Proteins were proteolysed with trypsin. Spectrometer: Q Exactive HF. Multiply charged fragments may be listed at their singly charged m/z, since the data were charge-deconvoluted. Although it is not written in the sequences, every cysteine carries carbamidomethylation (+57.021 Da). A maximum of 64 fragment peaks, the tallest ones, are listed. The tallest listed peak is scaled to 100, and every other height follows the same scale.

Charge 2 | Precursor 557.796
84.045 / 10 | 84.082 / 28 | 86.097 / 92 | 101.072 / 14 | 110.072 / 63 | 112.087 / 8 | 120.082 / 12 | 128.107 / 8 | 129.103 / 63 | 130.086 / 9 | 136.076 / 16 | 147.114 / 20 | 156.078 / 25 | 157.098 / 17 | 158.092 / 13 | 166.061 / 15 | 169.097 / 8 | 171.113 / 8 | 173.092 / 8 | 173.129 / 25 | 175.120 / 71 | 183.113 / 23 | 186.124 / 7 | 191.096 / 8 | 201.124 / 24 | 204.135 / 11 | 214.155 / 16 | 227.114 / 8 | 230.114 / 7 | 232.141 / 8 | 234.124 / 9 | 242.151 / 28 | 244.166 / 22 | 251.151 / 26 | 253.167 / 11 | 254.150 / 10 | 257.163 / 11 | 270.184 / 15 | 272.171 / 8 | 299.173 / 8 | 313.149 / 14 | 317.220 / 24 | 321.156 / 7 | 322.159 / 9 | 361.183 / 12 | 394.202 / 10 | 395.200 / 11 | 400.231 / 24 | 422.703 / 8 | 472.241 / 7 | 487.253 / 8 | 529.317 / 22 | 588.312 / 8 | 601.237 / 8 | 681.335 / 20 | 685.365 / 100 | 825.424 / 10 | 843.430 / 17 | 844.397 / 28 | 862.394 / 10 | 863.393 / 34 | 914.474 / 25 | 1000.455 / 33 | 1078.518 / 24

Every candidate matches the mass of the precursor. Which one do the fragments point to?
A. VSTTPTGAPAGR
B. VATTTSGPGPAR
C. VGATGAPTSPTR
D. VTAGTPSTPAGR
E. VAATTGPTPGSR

D, which is VTAGTPSTPAGR. Matched fragment ions of the b and y series: 3 for A, 4 for B, 2 for C, 8 for D and 3 for E.

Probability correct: 0.99
Interpreted peaks: 112.09: immonium R-NH3; 158.09: y(1)-NH3; 173.13: a(2); 175.12: y(1); 183.11: b(2)-H2O; 201.12: b(2); 230.11: int(TAG); 232.14: y(2); 244.17: a(3); 254.15: b(3)-H2O; 400.23: y(4); 588.31: y(6); 685.37: y(7); 825.42: y(9)-H2O; 843.43: y(9); 914.47: y(10)